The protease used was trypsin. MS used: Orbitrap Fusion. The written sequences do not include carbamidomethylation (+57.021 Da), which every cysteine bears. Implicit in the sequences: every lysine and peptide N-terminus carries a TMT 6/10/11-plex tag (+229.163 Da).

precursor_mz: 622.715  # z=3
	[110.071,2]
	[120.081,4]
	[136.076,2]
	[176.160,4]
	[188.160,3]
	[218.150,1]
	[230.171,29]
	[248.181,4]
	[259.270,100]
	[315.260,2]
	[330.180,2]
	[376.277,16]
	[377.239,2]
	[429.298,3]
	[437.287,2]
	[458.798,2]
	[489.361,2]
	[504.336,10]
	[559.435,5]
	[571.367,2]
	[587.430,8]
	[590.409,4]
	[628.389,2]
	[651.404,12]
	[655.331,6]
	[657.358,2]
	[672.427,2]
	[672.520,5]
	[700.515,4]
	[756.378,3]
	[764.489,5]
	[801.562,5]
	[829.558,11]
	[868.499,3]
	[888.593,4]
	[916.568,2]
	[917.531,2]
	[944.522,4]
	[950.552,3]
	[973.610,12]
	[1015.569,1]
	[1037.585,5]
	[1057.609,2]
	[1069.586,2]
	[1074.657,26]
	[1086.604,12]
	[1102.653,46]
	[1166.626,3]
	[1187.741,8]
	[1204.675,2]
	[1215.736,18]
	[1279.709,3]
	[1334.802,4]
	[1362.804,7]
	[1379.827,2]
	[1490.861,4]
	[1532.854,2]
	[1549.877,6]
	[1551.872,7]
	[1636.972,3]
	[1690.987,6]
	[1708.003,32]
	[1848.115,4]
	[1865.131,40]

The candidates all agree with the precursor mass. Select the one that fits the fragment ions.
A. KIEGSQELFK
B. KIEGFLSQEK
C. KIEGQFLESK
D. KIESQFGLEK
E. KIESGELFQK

E; KIESGELFQK.

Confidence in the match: 0.99
Peak assignments:
1102.653 b6
230.171 whole tag
1074.657 a6
1215.736 b7
376.277 y1
973.610 b5
651.404 y3
829.558 b3
504.336 y2
587.430 b1
1187.741 a7
1362.804 b8
672.520 a2
559.435 a1
801.562 a3
1037.585 y7
764.489 y4
1490.861 b9
700.515 b2
120.081 Imm-F
1279.709 y9
950.552 y6
1166.626 y8
458.798 b4^2